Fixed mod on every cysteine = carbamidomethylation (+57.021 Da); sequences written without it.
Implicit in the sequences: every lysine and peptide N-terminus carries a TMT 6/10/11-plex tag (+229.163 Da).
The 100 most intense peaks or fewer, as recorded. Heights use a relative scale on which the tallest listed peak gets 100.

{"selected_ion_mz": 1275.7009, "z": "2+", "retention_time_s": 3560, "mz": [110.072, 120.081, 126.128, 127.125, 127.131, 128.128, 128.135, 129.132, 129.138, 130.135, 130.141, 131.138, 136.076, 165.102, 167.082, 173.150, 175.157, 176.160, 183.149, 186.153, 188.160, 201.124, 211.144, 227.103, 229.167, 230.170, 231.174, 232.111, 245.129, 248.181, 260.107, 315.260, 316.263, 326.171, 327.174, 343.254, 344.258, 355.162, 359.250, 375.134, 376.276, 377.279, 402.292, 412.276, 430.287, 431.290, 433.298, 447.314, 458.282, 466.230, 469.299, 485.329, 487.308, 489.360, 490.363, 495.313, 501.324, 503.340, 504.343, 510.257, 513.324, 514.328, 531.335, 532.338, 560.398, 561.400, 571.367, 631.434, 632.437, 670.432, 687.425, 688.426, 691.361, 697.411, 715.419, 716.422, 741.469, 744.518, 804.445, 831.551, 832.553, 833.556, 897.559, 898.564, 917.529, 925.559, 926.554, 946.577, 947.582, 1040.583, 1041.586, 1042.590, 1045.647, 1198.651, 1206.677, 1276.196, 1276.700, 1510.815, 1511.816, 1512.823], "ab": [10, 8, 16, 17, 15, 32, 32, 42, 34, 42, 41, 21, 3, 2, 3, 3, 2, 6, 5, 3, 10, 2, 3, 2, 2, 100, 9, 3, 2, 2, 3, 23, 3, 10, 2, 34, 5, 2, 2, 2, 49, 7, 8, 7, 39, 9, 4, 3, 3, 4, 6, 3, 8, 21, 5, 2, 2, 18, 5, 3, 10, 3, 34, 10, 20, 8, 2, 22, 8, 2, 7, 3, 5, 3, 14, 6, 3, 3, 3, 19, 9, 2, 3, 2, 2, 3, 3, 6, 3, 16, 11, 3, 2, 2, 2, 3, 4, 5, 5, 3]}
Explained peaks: y1 +K (376.276) | y2 +L (489.360) | y3 +A (560.398) | y4 +A (631.434) | y5 +I (744.518) | y6 +S (831.551) | y7 +D (946.577) | y8 +V (1045.647) | y12 (1510.815) | b1 +L (343.254) | b2 +S (430.287) | b3 +T (531.335) | b5 +PS (715.419) | b7 +PL (925.559) | b8 +D (1040.583) | b10 +GT (1198.651) | y1-NH3 (359.250) | b2-H2O (412.276) | b3-H2O (513.324) | b5-H2O (697.411) | a1 (315.260) | a2 (402.292) | a3 (503.340) | a5 (687.425) | a7 (897.559) | PL-CO internal (183.149) | SI internal (201.124) | PL internal (211.144) | CV-CO internal (232.111) | CV internal (260.107) | PLD internal (326.171) | CVD internal (375.134) | PSPLD internal (510.257) | immonium F (120.081) | tag ion (230.170) | tag reporter (126.128) | tag reporter (127.125) | tag reporter (127.131) | tag reporter (128.128) | tag reporter (128.135) | tag reporter (129.132) | tag reporter (129.138) | tag reporter (130.135) | tag reporter (130.141) | tag reporter (131.138) | tag ion isotope (231.174) | a1 isotope (316.263) | PLD internal isotope (327.174) | b1 isotope (344.258) | y1 isotope (377.279) | b2 isotope (431.290) | y2 isotope (490.363) | a3 isotope (504.343) | b3-H2O isotope (514.328) | b3 isotope (532.338) | y3 isotope (561.400) | y4 isotope (632.437) | a5 isotope (688.426) | b5 isotope (716.422) | y6 isotope (832.553) | y6 2nd isotope (833.556) | a7 isotope (898.564) | b7 isotope (926.554) | y7 isotope (947.582) | b8 isotope (1041.586) | b8 2nd isotope (1042.590) | y12 isotope (1511.816) | y12 2nd isotope (1512.823)
Best hit: LSTPSPLDGTFCVDSIAALK (secure, 99%)
Intensity explained: 89%; Bonds covered: 15 of 19; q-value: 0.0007; Protein's organism: Mus musculus; Precursor neutral mass: 2549.387 Da; Order taken from the database: P4-S5, P6-L7, G9-T10, F11-C12

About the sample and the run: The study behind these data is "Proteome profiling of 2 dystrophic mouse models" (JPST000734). Taxonomy: Mus musculus. Protease: trypsin. Tandem mass spectra were obtained on Q Exactive by means of HCD fragmentation.